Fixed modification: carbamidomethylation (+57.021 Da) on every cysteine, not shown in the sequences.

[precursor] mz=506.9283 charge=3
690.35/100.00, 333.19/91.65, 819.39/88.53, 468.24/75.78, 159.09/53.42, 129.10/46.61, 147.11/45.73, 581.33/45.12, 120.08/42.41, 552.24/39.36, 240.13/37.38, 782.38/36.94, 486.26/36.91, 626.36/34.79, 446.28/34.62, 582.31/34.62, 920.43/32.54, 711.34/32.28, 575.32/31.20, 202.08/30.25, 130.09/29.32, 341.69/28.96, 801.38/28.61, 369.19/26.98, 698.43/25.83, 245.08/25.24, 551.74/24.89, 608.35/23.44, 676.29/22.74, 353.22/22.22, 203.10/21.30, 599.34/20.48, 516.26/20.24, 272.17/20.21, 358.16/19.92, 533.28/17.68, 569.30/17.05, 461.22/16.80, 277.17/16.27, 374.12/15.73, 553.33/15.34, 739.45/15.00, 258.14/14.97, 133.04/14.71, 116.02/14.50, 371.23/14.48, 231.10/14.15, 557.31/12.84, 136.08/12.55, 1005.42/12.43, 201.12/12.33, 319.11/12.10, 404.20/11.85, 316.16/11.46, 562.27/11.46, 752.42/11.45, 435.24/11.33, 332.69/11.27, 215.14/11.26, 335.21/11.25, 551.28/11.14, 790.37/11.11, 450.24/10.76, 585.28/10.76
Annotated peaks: y1 at 147.11, y2 at 333.19, y3 at 446.28, y4 at 575.32, y5 at 690.35, y6 at 819.39, y7 at 920.43, b2 at 258.14, b3 at 371.23, b4 at 486.26, b5 at 599.34, y1-18 at 129.10, y1-17 at 130.09, y2-17 at 316.16, y4-18 at 557.31, y6-18 at 801.38, b2-18 at 240.13, b3-18 at 353.22, b4-18 at 468.24, b5-18 at 581.33, b6-18^2 at 341.69, b10-17^2 at 585.28, int. TE-28 at 203.10, int. IT at 215.14, int. TE at 231.10, int. ED at 245.08, int. DEL at 358.16, int. EDE at 374.12, imm. W at 159.09
Top candidate: EKLDITEDELWK, 99%
Mass error: +1.1 ppm
Share of listed intensity explained: 60%
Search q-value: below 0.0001
Protein match: Sidoreflexin (NEZAVI_LOCUS6327, A0A9P0MDY7)
Protein's organism: Nezara viridula
Residues the ladder does not order: E1-K2

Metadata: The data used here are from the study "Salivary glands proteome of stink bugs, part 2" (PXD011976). The specimen is from Nezara viridula. Sample conditions: material: salivary glands; sex and stage: mature female; extract: soluble protein extract, trypsin digest. The peptides result from digestion with trypsin. MS instrument: Q Exactive Plus.